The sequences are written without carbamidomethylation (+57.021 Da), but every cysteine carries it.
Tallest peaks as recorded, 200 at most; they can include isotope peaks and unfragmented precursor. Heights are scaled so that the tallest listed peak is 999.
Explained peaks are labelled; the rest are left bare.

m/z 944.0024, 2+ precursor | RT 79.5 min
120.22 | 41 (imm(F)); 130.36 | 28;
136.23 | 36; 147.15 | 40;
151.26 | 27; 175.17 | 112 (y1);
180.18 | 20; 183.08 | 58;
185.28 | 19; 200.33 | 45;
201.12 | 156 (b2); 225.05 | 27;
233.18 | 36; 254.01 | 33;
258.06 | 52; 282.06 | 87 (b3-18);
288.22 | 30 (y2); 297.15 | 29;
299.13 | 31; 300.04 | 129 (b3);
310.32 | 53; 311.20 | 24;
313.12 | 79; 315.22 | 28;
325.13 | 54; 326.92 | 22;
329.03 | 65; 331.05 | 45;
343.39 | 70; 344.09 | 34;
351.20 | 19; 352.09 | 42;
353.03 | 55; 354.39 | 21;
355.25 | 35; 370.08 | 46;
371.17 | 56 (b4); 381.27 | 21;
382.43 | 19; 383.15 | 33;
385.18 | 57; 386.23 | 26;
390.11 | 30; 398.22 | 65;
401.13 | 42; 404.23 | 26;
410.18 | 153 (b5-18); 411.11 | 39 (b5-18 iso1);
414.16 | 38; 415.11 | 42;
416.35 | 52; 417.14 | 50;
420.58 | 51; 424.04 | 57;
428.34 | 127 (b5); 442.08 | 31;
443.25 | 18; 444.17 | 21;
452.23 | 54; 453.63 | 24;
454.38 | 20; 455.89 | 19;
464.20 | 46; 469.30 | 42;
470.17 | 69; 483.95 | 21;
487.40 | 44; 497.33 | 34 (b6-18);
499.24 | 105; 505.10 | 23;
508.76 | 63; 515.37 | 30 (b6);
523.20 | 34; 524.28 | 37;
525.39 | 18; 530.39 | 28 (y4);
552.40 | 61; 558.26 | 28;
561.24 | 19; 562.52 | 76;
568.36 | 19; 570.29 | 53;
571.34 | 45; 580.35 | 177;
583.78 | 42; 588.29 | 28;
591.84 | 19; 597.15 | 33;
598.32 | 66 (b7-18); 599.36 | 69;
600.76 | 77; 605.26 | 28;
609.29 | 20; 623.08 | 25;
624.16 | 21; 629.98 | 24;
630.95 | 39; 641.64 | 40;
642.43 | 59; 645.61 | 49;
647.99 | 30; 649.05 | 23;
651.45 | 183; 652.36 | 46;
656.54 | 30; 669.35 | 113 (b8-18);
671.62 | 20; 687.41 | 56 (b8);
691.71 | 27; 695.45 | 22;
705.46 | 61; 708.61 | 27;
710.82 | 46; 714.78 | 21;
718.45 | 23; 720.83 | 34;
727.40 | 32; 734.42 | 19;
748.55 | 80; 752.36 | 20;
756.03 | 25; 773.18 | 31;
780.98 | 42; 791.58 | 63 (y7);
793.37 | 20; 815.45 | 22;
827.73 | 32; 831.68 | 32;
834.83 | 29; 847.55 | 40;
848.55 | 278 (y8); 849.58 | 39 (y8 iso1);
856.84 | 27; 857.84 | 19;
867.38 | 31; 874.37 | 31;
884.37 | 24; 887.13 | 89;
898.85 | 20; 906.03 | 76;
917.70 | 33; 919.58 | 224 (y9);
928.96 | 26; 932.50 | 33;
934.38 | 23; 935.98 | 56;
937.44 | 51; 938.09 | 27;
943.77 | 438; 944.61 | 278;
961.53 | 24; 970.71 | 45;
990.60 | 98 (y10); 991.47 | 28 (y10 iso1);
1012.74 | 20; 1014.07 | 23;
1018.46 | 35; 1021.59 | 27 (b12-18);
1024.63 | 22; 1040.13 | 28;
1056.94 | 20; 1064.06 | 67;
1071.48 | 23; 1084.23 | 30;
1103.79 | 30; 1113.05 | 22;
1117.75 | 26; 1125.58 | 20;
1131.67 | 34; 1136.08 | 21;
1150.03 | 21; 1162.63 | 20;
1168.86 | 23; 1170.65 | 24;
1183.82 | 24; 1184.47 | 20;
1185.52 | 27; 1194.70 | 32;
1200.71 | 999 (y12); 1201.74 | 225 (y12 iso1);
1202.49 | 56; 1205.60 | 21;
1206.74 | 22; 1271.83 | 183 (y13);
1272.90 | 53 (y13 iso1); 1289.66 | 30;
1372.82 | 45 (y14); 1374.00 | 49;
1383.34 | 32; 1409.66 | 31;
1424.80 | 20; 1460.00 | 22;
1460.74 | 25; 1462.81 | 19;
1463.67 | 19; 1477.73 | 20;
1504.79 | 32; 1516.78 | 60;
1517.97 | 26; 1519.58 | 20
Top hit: EAVAGSTAPLAAGGGFELLR
Conf.: almost certain, 99%
Alternatives: none found
Mods: none | Molecular formula: C83H135N23O27 | Monoisotopic mass: 1885.9898 Da | Intensity explained: 33% | Cleavages seen: 14 of 19 | Source protein: Sel1 domain protein repeat-containing protein (Mchl_3570, B7KVI2) | Order not shown by the fragments: E1-A2, P9-L10, G14-F16, E17-L18

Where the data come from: Sampled organism(s): Methylorubrum extorquens PA1. Recorded for this sample: strain: PA1; material: bacterial cells. Enzyme: trypsin. Precursors were fragmented using HCD; instrument: Orbitrap Fusion. Low-resolution MS/MS; allow 0.5 m/z on fragment masses.